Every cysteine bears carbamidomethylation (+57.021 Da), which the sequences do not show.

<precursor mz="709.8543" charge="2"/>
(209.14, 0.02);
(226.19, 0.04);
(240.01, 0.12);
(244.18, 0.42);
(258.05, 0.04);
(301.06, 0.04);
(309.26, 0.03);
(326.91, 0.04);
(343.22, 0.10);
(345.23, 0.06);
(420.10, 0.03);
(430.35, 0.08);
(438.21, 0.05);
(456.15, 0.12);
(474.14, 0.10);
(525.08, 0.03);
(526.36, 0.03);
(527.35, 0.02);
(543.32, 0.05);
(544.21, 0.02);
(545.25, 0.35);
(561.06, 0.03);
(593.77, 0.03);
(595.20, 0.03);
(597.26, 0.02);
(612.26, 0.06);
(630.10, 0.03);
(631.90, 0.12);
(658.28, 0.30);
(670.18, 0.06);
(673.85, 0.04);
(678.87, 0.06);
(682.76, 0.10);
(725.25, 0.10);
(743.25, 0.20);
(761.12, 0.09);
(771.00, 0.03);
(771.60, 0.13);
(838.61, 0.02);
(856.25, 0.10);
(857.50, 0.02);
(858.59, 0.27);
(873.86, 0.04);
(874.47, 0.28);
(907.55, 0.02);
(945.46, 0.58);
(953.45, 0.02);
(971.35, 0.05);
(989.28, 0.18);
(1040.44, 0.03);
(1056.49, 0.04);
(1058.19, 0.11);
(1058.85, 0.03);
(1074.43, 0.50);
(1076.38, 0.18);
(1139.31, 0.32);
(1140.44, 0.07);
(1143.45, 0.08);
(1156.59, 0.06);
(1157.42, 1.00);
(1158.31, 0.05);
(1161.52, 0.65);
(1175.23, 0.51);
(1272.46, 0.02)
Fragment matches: 244.18 [y2 +PK], 343.22 [y3 +V], 545.25 [y5 +DS], 658.28 [y6 +L], 771.60 [y7 +L], 858.59 [y8 +S], 945.46 [y9 +S], 1074.43 [y10 +E], 1161.52 [y11 +S], 631.90 [y12++ +T], 258.05 [b2 +[Acetyl]-NT], 345.23 [b3 +S], 474.14 [b4 +E], 561.06 [b5 +S], 761.12 [b7 +SL], 874.47 [b8 +L], 989.28 [b9 +D], 1076.38 [b10 +S], 1175.23 [b11 +V], 1272.46 [b12 +P], 226.19 [y2-H2O], 1056.49 [y10-H2O], 1143.45 [y11-H2O], 240.01 [b2-H2O], 456.15 [b4-H2O], 543.32 [b5-H2O], 630.10 [b6-H2O], 743.25 [b7-H2O], 856.25 [b8-H2O], 971.35 [b9-H2O], 1157.42 [b11-H2O]
Possible sequences:
  [Acetyl]-NTSESSLLDSVPK | fairly confident, 90%
Mods: acetylation on the N-terminus; Calculated mass: 1417.6937 Da; Precursor error: +0.3 ppm; Explained intensity: 80%; Cleavages seen: 12 of 12; Observed mass: 1417.694 Da; Residues the ladder does not order: none

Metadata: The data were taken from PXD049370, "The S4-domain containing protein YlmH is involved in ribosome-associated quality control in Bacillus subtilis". The sample is from Bacillus subtilis subsp. subtilis str. 168. Conditions of this sample: strain: 168; material: cells; medium: LB; extract: anti-FLAG affinity pull-down, in-gel tryptic digest. Digestion was done with trypsin. Data acquired on Q Exactive Plus. MS2 resolution: low (0.5 m/z tolerance).